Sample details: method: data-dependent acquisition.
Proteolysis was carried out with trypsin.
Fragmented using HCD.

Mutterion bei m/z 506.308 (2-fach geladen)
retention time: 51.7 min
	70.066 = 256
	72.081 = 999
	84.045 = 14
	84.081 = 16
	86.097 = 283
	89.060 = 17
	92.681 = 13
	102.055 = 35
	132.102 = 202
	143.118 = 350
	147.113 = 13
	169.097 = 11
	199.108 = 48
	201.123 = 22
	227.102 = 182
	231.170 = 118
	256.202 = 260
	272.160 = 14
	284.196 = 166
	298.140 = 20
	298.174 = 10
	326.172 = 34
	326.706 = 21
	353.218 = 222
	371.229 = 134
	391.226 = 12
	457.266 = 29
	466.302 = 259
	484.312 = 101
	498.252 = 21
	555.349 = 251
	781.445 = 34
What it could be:
1. [Carbamidomethyl]-IISLAPEVL (prob. 0.70)
Measured neutral mass: 1010.601 Da
Annotated peaks: 132.102: y1, 231.170: y2, 457.266: y4, 284.196: b2, 371.229: b3, 484.312: b4, 555.349: b5, 781.445: b7, 353.218: b3-18, 466.302: b4-18, 143.118: a1, 256.202: a2, 169.097: AP internal, 199.108: PE-28 internal, 201.123: IS internal, 227.102: PE internal, 272.160: SLA internal, 298.140: APE internal, 326.172: PEV internal, 70.066: imm P, 72.081: imm V, 84.045: imm E-18, 86.097: imm L/I, 102.055: imm E